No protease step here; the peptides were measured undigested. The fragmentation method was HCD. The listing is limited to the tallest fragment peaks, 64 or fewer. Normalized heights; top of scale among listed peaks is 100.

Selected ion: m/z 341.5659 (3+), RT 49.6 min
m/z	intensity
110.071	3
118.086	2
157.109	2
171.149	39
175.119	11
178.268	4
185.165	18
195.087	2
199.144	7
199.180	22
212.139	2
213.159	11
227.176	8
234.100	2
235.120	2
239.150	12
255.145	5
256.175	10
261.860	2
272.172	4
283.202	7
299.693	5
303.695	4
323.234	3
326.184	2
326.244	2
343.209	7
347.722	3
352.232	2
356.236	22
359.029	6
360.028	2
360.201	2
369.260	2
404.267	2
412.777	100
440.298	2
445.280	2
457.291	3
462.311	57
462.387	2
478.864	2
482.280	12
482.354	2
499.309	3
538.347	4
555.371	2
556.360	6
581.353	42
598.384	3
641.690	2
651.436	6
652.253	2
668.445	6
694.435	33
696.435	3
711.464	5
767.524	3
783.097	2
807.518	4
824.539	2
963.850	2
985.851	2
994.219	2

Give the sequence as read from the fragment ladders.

Precursor (3+) at m/z 341.5659: neutral mass 1021.676 Da.

y series from the C-terminal end, starting value H2O + H+ (19.018):
y1 175.119: +156.101 = R
y2 272.172: +97.053 = P
y3 343.209: +71.037 = A
y4 499.309: +156.100 = R
y5 598.384: +99.075 = V
y6 711.464: +113.080 = L/I
y7 824.539: +113.075 = L/I
End of the y ladder to MH+: 198.14 = a gap consistent with V + V

Combined: <198.14>LLVRAPR. These steps give only the mass of each gap. Mass does not tell L from I, so L stands for either.

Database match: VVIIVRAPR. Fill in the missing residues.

198.14 = VV (calculated 198.137)
Its calculated mass is 1021.676 Da, and the precursor gives 1021.676.

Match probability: 0.99
Matched peaks: 175.119 is y1 | 272.172 is y2 | 343.209 is y3 | 499.309 is y4 | 598.384 is y5 | 299.693 is y5^2+ | 711.464 is y6 | 356.236 is y6^2+ | 824.539 is y7 | 412.777 is y7^2+ | 462.311 is y8^2+ | 199.144 is b2 | 157.109 is y1-18 | 255.145 is y2-17 | 326.184 is y3-17 | 482.280 is y4-17 | 581.353 is y5-17 | 694.435 is y6-17 | 347.722 is y6-17^2+ | 807.518 is y7-17 | 404.267 is y7-17^2+ | 171.149 is a2 | 185.165 is VI-28 internal | 199.180 is II-28 internal | 213.159 is VI internal | 227.176 is II internal | 256.175 is VR internal | 326.244 is VII internal | 369.260 is IVR internal | 440.298 is IVRA internal